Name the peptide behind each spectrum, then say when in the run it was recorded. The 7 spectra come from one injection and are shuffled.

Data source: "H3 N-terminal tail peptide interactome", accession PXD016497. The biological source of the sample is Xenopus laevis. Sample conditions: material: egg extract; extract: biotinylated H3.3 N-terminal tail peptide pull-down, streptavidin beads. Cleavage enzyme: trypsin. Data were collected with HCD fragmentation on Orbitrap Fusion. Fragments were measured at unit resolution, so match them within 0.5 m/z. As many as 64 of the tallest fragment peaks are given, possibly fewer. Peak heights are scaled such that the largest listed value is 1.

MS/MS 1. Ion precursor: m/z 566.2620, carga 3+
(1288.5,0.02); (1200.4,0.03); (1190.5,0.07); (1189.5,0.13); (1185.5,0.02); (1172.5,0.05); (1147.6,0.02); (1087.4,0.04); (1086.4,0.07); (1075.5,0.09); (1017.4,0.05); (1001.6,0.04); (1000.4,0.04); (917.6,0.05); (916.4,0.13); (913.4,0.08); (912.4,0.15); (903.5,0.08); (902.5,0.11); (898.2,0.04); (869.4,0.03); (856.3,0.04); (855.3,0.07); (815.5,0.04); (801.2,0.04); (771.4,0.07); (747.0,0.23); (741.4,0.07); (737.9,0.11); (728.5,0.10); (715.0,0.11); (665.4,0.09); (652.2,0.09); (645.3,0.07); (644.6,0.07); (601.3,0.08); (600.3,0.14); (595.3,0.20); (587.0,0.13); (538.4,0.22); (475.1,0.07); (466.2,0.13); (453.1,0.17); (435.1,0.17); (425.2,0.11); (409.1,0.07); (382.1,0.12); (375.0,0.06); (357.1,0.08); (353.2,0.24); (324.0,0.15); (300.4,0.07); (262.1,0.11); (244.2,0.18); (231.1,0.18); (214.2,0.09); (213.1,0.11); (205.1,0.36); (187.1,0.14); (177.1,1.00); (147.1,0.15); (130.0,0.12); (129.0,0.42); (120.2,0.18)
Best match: GFGFVNYGNHEEAQK [firm]
Matched peaks: 177.1 = a2; 129.0 = y1-18; 205.1 = b2; 747.0 = y13^2; 538.4 = y9^2 or b10-18^2; 595.3 = y10^2; 244.2 = b3-18; 120.2 = immonium F; 147.1 = y1; 912.4 = y8; 187.1 = b2-18; 1189.5 = y10; 262.1 = b3; 737.9 = y13-18^2; 1075.5 = y9; 913.4 = y8 iso1; 741.4 = y6; 1190.5 = y10 iso1; 855.3 = y7; 475.1 = y4; 409.1 = b4; 645.3 = y11^2; 1172.5 = y10-17; 856.3 = y7 iso1; 1288.5 = y11
Elution time: 30.3 minutes

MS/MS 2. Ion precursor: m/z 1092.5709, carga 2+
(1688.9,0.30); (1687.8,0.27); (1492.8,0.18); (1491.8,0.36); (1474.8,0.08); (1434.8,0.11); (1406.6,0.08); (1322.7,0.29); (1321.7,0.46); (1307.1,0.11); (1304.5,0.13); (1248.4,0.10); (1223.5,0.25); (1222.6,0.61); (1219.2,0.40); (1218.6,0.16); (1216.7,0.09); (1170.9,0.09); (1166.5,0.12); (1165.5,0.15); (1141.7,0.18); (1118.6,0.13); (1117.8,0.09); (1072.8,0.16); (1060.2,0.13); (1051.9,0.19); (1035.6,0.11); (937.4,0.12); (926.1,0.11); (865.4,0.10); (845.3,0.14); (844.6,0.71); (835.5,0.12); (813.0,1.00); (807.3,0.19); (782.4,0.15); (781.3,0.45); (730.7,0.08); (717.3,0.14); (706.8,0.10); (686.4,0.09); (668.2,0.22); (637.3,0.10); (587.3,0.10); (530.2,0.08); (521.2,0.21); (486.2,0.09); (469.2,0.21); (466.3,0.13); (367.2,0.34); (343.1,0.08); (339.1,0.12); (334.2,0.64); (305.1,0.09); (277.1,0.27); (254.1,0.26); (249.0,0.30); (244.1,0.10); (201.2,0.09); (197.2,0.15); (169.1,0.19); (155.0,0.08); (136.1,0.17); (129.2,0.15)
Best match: IYGYPVGIVGNNGVLFSESAK [firm]
Matched peaks: 844.6 = y17^2; 334.2 = b3; 1222.6 = y12; 1321.7 = y13; 781.3 = y7; 1491.8 = y15; 1688.9 = y17 iso1; 249.0 = a2; 1322.7 = y13 iso1; 1687.8 = y17; 277.1 = b2; 1223.5 = y12 iso1; 668.2 = y6; 469.2 = a4; 521.2 = y5; 1492.8 = y15 iso1; 136.1 = immonium Y; 129.2 = y1-18; 782.4 = y7 iso1; 1165.5 = y11; 937.4 = y9; 1166.5 = y11 iso1; 835.5 = y17-18^2 or a8; 926.1 = y18^2; 1434.8 = y14; 201.2 = y2-17; 305.1 = y3; 1474.8 = y15-17
Elution time: 86.4 minutes

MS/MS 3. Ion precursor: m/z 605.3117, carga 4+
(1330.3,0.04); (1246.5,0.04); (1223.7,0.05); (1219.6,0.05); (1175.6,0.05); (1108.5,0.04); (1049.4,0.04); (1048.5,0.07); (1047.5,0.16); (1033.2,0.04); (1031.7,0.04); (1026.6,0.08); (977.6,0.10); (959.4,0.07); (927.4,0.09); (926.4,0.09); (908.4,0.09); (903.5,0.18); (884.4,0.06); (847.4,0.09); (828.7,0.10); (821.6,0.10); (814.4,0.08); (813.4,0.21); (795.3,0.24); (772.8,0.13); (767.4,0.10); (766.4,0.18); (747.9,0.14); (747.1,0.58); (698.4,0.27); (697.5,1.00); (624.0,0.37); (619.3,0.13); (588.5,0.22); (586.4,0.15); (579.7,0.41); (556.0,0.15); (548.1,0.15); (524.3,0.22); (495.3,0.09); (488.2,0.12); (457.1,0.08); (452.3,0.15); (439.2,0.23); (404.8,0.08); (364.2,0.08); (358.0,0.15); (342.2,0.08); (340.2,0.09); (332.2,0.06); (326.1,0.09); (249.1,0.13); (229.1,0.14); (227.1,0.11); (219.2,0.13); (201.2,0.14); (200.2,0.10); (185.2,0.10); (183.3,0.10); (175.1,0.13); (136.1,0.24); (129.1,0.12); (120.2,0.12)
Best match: QVLDLEDLVFAQGSHFMANKR [firm]
Matched peaks: 697.5 = y12^2; 747.1 = y13^2; 579.7 = y10-18^2 or y10-17^2; 624.0 = y11^2; 439.2 = b4-17; 524.3 = y9^2; 588.5 = y10^2; 813.4 = b7; 766.4 = y6; 903.5 = y7; 1047.5 = y9; 452.3 = y7^2; 619.3 = y5; 175.1 = y1; 488.2 = y4; 767.4 = y6 iso1; 926.4 = b8; 908.4 = b8-18; 814.4 = b7 iso1; 1048.5 = y9 iso1; 1175.6 = y10; 1246.5 = y11
Elution time: 83.9 minutes

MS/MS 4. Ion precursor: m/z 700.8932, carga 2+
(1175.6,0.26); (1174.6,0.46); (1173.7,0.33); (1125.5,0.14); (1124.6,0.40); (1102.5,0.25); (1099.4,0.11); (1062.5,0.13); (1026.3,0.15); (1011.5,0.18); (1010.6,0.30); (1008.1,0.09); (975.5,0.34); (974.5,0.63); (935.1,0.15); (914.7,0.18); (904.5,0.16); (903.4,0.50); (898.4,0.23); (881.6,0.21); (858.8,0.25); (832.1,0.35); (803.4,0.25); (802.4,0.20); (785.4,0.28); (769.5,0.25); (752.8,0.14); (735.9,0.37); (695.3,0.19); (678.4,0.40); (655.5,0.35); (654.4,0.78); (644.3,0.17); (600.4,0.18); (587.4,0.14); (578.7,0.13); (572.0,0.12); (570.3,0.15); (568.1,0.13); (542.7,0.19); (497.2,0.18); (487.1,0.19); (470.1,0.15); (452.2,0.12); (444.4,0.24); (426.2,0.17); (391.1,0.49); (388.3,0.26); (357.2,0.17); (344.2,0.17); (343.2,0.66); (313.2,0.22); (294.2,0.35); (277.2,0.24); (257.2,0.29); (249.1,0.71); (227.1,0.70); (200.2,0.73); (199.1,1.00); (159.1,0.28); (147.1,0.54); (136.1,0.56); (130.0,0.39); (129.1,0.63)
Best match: LYNLQDPLTPVK [firm]
Matched peaks: 654.4 = y6; 249.1 = a2; 343.2 = y3; 129.1 = y1-18; 136.1 = immonium Y; 147.1 = y1; 391.1 = b3; 1124.6 = y10; 655.5 = y6 iso1; 1010.6 = y9; 769.5 = y7; 277.2 = b2; 444.4 = y4; 1011.5 = y9 iso1; 644.3 = y11^2; 1125.5 = y10 iso1
Elution time: 62.6 minutes

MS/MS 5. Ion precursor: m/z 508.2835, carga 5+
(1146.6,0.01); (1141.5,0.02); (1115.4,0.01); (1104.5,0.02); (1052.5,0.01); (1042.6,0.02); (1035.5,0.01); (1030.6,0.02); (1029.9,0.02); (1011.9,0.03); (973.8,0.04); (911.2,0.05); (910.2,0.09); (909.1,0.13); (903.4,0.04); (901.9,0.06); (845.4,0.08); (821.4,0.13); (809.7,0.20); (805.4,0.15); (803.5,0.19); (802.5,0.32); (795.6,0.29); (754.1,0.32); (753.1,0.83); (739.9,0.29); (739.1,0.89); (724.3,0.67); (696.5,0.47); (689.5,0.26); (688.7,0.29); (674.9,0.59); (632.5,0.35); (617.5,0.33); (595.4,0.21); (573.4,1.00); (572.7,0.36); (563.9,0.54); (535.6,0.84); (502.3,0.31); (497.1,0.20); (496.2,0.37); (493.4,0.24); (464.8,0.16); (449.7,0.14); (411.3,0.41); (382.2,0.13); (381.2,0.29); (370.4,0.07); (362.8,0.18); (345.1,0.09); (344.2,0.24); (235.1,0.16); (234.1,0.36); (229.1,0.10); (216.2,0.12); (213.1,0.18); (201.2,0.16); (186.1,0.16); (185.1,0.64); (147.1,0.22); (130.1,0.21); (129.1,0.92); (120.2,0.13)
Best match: VLKDLPRIEGRPGATLPPMDFSK [firm]
Matched peaks: 129.1 = y1-18; 535.6 = b15^3; 724.3 = y6; 185.1 = a2; 411.3 = y7^2; 496.2 = y4; 234.1 = y2; 572.7 = y16^3; 381.2 = y3; 147.1 = y1; 362.8 = y6^2; 213.1 = b2; 805.4 = b7-17; 120.2 = immonium F; 821.4 = y7; 216.2 = y2-18; 229.1 = b4^2; 1104.5 = b10-17; 1035.5 = y9
Elution time: 54.4 minutes

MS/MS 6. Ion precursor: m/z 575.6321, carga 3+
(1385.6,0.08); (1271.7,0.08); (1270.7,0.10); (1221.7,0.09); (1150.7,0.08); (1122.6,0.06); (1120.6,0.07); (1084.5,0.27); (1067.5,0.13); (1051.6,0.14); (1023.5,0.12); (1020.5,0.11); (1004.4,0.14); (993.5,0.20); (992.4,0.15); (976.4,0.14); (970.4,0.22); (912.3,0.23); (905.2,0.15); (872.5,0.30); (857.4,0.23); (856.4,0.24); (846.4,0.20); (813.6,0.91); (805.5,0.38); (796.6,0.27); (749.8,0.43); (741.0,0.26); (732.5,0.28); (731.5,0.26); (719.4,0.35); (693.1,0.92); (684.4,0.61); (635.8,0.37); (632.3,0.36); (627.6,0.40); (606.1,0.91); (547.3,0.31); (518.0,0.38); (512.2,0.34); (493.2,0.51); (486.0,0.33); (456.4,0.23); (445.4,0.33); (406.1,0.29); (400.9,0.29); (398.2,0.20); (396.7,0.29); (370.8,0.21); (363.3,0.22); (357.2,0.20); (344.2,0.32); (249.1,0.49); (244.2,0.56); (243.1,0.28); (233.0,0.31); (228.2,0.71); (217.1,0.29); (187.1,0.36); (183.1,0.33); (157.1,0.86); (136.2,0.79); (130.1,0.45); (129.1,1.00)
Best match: VGALNWNNHILSSGSR [firm]
Matched peaks: 129.1 = a2; 693.1 = y12^2; 813.6 = y15^2; 157.1 = b2; 228.2 = b3; 493.2 = y5; 749.8 = y13^2; 635.8 = y11^2; 719.4 = y7; 486.0 = y9^2; 406.1 = y4; 732.5 = b14^2; 1084.5 = y10; 856.4 = y8; 970.4 = y9; 1067.5 = y10-17; 1270.7 = y11; 1271.7 = y11 iso1
Elution time: 42.9 minutes

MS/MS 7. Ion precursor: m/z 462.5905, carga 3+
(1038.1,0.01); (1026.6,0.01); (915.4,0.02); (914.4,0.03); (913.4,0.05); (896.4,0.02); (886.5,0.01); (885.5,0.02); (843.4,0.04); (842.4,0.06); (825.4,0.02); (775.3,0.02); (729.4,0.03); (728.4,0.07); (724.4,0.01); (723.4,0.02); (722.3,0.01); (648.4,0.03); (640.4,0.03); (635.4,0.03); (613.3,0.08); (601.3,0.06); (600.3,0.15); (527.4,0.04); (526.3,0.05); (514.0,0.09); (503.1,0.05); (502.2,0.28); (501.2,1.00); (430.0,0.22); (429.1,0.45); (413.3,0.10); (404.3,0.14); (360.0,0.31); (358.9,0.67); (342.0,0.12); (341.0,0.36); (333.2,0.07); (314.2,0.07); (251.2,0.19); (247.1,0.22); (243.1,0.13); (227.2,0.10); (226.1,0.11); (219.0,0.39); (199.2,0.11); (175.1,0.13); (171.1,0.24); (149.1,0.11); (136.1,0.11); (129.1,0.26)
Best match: DMLLANKVPASAR [firm]
Matched peaks: 501.2 = y5; 219.0 = a2; 502.2 = y5 iso1; 247.1 = b2; 251.2 = y5^2; 600.3 = y6; 404.3 = y4; 175.1 = y1; 514.0 = y10^2; 333.2 = y3; 728.4 = y7; 601.3 = y6 iso1; 842.4 = y8; 526.3 = b5-18; 913.4 = y9; 843.4 = y8 iso1; 729.4 = y7 iso1; 914.4 = y9 iso1; 885.5 = b8; 1026.6 = y10; 886.5 = b8 iso1
Elution time: 34.6 minutes